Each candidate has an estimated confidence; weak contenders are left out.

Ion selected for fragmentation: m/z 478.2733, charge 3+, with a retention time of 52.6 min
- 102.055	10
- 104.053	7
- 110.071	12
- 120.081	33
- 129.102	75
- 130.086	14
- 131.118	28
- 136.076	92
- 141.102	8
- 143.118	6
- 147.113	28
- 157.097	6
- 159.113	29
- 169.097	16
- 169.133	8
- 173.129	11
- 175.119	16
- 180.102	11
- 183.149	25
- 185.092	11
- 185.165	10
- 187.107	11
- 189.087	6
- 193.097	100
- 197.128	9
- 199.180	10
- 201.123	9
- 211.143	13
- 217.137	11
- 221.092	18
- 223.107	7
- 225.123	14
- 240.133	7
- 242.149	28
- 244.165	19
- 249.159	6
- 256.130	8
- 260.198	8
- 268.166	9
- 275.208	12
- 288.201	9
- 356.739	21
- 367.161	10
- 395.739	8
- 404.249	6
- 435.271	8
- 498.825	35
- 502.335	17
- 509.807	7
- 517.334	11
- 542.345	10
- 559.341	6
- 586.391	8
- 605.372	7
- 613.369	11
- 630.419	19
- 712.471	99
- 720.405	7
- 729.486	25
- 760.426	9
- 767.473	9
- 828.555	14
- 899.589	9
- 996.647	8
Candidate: GYESPAVVILEKK
P(correct): 0.99
Modifications: none
Molecular formula: C66H109N15O20
Theoretical neutral mass: 1431.7973 Da
Share of listed intensity explained: 50%
Protein match: m7GpppX diphosphatase (100121865, A0A7M7GFC5)
Taxon: Nasonia vitripennis
Measured neutral mass: 1431.798 Da
Residues whose order the peaks leave open: G1-Y2
Assigned peaks: a2 193.10; imm. Y 136.08; y1-H2O 129.10; y9 2+ 498.83; y1 147.11; y6 729.49; y6-NH3 2+ 356.74; y5 630.42; b2 221.09; internal-PA 169.10; y1-NH3 130.09; y7 828.56; y2 275.21; internal-SP 185.09; y4 517.33; y10 2+ 542.35; imm. E 102.06; internal-PAV 268.17; y8 899.59; internal-SPA 256.13; internal-PA-CO 141.10; y9 996.65; internal-SP-CO 157.10; y3 404.25

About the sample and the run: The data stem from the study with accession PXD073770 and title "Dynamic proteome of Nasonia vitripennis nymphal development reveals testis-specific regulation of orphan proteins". Source species: Nasonia vitripennis. Digestion: trypsin. MS/MS acquired on Q Exactive HF.